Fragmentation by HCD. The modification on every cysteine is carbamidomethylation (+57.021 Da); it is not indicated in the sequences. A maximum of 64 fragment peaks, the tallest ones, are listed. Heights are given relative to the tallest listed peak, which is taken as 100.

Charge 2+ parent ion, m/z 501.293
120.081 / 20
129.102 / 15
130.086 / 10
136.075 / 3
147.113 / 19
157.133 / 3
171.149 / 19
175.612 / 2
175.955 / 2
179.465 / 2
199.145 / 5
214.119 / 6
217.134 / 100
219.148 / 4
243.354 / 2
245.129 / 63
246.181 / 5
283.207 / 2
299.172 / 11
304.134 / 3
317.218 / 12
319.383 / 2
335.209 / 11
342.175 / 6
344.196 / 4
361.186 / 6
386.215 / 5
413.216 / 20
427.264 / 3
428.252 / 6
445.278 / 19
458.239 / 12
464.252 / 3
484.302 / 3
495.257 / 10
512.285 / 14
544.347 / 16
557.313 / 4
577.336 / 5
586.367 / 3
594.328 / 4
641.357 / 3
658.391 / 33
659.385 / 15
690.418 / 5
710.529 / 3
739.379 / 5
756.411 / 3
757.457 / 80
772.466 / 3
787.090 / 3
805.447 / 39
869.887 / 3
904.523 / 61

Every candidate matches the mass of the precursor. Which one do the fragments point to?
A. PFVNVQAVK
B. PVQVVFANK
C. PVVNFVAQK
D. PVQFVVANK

A fits best. Count the b and y ions that match: 13 for A, 3 for B, 5 for C and 3 for D.

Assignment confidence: 0.99
Ion assignments: Imm-F at 120.081; y1-H2O at 129.102; y1-NH3 at 130.086; y1 at 147.113; int(VN) at 214.119; a2 at 217.134; b2 at 245.129; y2 at 246.181; int(VQA) at 299.172; y3 at 317.218; int(NVQ) at 342.175; b3 at 344.196; int(FVN) at 361.186; int(NVQA) at 413.216; y4-H2O at 427.264; y4-NH3 at 428.252; y4 at 445.278; b4 at 458.239; y5 at 544.347; b5 at 557.313; y6-NH3 at 641.357; y6 at 658.391; b7-NH3 at 739.379; b7 at 756.411; y7 at 757.457; y8 at 904.523